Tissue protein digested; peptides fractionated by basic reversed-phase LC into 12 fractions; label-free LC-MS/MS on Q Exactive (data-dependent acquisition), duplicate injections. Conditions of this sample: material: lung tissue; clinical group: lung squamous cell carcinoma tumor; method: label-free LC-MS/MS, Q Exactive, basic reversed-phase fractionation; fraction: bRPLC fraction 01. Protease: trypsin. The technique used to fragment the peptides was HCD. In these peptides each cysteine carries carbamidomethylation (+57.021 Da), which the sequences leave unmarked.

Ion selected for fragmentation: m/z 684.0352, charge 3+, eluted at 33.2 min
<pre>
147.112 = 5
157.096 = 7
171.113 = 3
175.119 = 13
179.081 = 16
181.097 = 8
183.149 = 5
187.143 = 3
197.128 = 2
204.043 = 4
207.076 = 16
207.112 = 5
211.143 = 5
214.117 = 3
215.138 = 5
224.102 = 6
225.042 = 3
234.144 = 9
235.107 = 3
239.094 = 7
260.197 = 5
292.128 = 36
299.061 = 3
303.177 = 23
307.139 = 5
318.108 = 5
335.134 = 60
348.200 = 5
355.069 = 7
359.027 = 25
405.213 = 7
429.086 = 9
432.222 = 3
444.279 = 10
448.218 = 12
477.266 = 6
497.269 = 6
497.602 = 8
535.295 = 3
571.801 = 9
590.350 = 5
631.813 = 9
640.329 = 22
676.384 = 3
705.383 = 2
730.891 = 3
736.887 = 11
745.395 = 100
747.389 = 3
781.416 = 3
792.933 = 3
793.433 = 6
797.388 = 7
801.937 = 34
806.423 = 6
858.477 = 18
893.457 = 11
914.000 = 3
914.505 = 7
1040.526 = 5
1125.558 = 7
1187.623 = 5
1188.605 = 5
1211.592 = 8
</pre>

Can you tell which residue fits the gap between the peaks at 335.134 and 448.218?
The gap equals 113.084 and corresponds to leucine or isoleucine (L/I), which has a residue mass of 113.084.

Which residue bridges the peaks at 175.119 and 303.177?
A residue mass of 128.059, that of glutamine (Q), matches the observed gap of 128.058.

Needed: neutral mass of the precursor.
Taking the proton mass 1.00728 off the m/z and then multiplying by 3 gives 2049.084 Da.

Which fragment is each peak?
{"y1": 175.12, "y2": 303.18, "y3": 432.22, "y9^2": 571.80, "y10^2": 640.33, "y12^2": 745.40, "y13^2": 801.94, "y14^2": 858.48, "b1": 207.08, "b2": 335.13, "b3": 448.22, "y6-NH3": 797.39, "y9-NH3": 1125.56, "y10-NH3^2": 631.81, "y12-NH3^2": 736.89, "y13-H2O^2": 792.93, "y15-NH3^2": 914.00, "b2-NH3": 318.11, "a1": 179.08, "a2": 307.14, "internal LP-CO": 183.15, "internal LP": 211.14, "internal PLH": 348.20}

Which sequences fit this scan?
(+43.01)-YQILPLHSQIPREEQR (0.99)